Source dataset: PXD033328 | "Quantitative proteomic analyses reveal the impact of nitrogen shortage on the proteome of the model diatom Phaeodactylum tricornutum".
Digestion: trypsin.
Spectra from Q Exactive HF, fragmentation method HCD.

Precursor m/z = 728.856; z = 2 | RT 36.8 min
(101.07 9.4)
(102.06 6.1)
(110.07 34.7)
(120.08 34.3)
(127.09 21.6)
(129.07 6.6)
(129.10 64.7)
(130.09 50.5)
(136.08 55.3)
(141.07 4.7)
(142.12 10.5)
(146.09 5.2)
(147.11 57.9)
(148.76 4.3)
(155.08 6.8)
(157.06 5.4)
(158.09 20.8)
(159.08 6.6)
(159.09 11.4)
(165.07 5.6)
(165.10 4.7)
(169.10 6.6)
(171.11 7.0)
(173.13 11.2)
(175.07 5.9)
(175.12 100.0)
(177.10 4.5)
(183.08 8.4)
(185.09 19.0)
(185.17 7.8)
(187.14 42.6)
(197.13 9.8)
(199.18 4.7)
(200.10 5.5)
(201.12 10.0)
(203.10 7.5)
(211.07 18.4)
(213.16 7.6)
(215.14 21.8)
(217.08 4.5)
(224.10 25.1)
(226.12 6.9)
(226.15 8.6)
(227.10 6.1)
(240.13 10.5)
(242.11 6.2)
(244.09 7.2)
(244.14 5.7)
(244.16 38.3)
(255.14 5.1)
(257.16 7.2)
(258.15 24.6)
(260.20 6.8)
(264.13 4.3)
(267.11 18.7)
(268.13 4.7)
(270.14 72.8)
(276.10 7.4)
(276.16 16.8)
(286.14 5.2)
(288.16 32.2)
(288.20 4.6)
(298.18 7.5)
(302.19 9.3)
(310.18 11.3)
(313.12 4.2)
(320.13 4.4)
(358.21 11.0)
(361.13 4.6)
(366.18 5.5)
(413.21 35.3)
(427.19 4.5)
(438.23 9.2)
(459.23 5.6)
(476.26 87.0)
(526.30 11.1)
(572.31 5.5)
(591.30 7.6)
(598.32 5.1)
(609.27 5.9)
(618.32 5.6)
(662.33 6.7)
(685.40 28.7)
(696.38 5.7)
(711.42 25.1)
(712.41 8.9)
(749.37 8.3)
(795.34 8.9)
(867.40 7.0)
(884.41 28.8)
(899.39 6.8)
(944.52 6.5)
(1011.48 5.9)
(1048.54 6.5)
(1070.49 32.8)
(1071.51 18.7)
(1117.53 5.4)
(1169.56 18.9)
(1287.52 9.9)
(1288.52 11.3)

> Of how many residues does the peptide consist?
The peptide is 12 residues long.

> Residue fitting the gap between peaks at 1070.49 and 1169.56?
Peak-to-peak difference 99.07; matches valine (V), residue mass 99.07.

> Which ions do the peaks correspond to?
imm E 102.06
imm H 110.07
y_1-H2O 129.10
y_1-NH3 130.09
y_1 147.11
b_2-H2O 157.06
imm W 159.09
b_2 175.07
y_2-H2O 258.15
b_3-H2O 270.14
y_2 276.16
b_3 288.16
DLH internal 366.18
y_3 413.21
y_4 526.30
y_7-NH3 867.40
y_7 884.41
y_8 1070.49
y_9 1169.56

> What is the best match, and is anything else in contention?
1. SSIVWNEDLHEK (99%)